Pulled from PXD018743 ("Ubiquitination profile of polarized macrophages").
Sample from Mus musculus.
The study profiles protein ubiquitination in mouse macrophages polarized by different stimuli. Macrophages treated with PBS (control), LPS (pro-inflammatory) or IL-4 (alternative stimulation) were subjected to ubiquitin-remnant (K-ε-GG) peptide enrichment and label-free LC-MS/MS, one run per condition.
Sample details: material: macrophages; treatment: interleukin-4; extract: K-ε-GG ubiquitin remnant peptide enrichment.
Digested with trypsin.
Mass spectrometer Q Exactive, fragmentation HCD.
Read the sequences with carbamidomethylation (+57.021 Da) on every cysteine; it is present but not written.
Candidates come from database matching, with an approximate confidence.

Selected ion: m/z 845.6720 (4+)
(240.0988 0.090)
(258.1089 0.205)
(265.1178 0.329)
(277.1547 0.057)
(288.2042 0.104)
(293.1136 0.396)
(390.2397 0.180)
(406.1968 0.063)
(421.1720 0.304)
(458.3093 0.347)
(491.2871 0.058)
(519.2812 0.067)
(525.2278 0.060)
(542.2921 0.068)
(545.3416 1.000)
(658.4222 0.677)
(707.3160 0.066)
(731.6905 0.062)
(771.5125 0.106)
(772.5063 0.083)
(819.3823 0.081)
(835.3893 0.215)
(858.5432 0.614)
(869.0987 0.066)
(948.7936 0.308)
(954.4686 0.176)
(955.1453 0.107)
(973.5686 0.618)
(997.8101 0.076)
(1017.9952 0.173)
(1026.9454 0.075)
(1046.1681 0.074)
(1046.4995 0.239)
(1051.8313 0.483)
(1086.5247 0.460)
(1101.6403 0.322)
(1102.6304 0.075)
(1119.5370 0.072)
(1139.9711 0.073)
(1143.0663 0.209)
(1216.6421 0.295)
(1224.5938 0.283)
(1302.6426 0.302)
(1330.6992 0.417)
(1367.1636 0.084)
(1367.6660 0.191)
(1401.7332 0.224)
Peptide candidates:
  IIYEQEGVYIHSSCGK(gg)ANDQDSLISGILR (very strong)
Mass error: +2.2 ppm
Bonds covered: 20 of 28
Protein match: TBC1 domain family member 15 (Tbc1d15, Q9CXF4)
Location: 11-39
Order not fixed by the main ion series: G7-V8, S12-K16, G26-I27, L28-R29
Marked peaks: 240.10 = internal-EQ-H2O, 258.11 = internal-EQ, 265.12 = internal-YE-CO, 277.15 = internal-IY, 288.20 = y2, 293.11 = internal-YE, 390.24 = b3, 406.20 = internal-IYE, 421.17 = internal-YEQ, 458.31 = y4, 491.29 = a4, 519.28 = b4, 545.34 = y5, 658.42 = y6, 771.51 = y7, 858.54 = y8, 954.47 = y25^3, 973.57 = y9, 1018.00 = y18^2, 1051.83 = y27^3, 1086.52 = y19^2, 1101.64 = y10, 1143.07 = y20^2, 1216.64 = y11, 1224.59 = y21^2, 1302.64 = y23^2, 1330.70 = y12, 1367.16 = y24^2, 1367.67 = y24^2+i, 1401.73 = y13